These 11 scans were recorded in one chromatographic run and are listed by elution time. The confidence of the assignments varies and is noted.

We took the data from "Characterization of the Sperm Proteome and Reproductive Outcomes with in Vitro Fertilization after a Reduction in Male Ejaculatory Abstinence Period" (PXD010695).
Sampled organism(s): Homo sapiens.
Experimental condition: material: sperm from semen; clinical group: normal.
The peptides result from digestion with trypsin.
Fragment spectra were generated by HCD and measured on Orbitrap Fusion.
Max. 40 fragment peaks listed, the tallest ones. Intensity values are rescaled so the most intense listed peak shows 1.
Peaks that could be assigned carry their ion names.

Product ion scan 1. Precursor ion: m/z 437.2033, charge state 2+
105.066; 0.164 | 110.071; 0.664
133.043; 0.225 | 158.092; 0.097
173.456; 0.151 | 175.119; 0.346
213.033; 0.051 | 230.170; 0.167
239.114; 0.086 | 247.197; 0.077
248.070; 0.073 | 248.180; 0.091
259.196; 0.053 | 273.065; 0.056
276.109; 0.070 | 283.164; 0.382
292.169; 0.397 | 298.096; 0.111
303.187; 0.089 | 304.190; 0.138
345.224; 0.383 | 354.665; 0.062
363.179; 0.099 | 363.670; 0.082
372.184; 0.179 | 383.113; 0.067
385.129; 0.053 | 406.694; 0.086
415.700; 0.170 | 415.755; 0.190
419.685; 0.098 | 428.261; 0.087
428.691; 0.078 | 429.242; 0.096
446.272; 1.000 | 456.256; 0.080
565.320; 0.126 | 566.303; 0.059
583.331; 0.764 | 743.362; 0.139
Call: unassigned

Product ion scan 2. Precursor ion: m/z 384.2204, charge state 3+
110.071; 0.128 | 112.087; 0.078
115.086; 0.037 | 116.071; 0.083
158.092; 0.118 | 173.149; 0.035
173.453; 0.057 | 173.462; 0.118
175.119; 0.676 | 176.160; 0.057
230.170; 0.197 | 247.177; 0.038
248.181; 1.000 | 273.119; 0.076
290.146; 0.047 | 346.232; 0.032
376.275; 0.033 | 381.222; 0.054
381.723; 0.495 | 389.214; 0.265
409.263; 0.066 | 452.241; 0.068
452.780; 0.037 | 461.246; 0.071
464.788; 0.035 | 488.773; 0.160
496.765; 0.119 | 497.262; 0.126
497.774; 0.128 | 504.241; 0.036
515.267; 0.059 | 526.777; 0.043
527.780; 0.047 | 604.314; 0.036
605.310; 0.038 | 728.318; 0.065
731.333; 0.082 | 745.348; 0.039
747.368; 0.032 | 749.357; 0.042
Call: no peptide assigned

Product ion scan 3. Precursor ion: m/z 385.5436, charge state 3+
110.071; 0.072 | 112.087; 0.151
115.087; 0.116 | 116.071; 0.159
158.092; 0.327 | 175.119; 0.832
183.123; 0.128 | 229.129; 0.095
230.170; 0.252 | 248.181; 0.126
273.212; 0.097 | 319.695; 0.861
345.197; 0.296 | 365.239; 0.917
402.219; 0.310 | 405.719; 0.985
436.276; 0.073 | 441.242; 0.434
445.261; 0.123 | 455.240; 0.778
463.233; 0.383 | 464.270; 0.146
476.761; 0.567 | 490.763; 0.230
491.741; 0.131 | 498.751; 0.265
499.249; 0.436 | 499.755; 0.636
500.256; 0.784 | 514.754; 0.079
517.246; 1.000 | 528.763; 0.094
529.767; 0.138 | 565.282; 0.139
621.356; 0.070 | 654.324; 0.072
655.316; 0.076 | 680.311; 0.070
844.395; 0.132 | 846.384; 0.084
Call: unknown

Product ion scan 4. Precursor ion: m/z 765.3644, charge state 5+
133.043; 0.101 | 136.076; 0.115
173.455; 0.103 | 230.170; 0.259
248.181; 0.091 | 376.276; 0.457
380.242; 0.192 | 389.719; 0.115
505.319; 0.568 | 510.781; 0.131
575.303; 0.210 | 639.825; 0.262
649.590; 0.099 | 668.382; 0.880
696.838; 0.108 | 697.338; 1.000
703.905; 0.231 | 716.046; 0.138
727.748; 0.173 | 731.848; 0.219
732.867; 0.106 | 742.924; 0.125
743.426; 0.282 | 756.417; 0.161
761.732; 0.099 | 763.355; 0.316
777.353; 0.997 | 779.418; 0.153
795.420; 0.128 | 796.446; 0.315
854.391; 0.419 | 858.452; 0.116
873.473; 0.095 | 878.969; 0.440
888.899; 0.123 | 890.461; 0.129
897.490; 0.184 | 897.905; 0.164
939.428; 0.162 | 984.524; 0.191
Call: none found

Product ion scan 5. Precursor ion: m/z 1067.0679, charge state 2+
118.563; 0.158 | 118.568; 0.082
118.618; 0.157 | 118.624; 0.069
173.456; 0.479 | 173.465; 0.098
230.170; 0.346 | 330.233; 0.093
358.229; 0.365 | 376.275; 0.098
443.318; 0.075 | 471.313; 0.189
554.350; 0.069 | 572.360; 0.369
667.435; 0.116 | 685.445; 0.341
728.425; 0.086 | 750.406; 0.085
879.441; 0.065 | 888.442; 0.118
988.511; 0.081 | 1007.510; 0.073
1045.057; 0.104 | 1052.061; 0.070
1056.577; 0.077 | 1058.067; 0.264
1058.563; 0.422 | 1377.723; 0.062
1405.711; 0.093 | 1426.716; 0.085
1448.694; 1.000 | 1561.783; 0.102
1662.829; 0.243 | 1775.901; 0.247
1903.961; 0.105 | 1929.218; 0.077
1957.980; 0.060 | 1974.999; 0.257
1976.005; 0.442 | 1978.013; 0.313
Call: not identified

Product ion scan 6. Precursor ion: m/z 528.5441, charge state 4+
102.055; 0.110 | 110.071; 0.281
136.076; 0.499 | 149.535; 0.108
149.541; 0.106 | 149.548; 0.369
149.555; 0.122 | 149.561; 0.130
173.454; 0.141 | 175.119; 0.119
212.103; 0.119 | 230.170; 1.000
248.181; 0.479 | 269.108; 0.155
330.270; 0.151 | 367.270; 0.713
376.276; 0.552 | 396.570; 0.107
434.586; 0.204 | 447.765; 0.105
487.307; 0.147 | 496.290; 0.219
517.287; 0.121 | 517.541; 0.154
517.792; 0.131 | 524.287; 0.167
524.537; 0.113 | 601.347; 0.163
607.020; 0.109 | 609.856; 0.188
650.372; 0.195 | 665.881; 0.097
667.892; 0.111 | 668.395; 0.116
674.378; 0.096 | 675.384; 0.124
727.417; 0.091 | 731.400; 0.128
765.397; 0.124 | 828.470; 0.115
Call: no confident match

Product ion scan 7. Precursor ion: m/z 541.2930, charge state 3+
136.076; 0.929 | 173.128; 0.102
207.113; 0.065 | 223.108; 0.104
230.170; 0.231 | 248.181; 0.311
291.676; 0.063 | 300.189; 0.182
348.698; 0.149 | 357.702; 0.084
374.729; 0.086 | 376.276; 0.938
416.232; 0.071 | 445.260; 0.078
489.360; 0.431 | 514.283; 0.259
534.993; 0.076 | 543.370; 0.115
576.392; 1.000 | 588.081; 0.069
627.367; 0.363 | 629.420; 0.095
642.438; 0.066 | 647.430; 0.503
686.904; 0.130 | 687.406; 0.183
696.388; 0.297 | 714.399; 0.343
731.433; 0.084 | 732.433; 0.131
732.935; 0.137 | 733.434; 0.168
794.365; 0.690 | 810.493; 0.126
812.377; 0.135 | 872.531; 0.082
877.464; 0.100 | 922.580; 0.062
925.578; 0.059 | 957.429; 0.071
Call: no reliable match

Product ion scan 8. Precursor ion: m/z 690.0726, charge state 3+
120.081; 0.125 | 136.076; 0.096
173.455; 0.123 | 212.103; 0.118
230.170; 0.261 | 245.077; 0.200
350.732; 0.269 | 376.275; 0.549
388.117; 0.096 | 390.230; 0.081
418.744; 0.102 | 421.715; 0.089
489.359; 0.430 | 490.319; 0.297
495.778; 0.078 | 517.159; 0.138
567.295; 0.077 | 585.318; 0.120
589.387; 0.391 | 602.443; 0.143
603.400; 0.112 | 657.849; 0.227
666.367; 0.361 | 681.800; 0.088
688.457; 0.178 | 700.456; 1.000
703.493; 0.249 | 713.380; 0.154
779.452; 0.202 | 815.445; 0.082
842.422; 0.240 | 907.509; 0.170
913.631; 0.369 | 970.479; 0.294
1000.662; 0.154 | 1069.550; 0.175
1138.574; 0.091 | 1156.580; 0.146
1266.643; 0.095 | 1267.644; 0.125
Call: no reliable match

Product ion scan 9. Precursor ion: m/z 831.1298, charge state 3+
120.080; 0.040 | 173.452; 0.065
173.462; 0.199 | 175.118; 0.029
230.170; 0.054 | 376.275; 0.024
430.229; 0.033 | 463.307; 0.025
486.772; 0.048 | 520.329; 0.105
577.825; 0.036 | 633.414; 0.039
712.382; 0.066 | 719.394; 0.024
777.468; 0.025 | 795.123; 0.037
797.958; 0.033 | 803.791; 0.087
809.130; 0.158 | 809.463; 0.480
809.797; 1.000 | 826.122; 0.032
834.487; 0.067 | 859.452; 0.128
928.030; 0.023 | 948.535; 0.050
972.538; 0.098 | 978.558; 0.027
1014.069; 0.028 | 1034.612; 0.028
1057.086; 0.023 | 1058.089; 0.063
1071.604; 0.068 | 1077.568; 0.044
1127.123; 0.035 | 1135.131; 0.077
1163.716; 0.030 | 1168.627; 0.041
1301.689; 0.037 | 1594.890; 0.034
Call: not identified

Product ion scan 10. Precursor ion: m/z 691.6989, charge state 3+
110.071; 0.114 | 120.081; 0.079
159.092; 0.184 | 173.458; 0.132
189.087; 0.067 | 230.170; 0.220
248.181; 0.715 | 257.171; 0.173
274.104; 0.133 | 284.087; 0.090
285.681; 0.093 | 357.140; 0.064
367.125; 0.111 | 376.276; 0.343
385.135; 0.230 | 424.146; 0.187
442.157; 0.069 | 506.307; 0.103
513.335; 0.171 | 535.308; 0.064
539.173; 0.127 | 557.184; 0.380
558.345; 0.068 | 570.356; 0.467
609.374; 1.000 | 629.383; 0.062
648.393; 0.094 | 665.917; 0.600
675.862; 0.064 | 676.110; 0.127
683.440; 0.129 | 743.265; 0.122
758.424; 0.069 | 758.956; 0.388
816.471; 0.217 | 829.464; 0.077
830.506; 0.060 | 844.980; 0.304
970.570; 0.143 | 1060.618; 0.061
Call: unidentified

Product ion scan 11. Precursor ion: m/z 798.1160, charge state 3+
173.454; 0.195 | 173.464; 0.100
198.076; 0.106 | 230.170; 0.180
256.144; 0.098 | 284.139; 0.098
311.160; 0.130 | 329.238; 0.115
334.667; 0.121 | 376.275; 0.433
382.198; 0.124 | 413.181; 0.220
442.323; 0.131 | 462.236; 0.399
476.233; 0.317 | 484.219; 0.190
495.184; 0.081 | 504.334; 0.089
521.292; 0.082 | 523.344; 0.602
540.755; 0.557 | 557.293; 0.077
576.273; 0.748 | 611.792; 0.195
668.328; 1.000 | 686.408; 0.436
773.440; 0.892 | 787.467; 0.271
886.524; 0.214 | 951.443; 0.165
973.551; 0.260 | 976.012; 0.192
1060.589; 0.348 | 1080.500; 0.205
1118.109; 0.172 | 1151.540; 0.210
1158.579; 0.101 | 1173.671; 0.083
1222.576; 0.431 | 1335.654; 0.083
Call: no reliable match
Some peaks fit a peptide that may have been co-isolated: (+229.16)-QYM(+15.99)PWEAALSSLSYFK(+229.16) (3+), giving y1+ 376.275, b2+ 521.292, y2+ 523.344, b3+ 668.328, y3+ 686.408, y4+ 773.440, y5+ 886.524, y6+ 973.551, y7+ 1060.589, b6+ 1080.500, b7+ 1151.540, y8+ 1173.671, b8+ 1222.576, b9+ 1335.654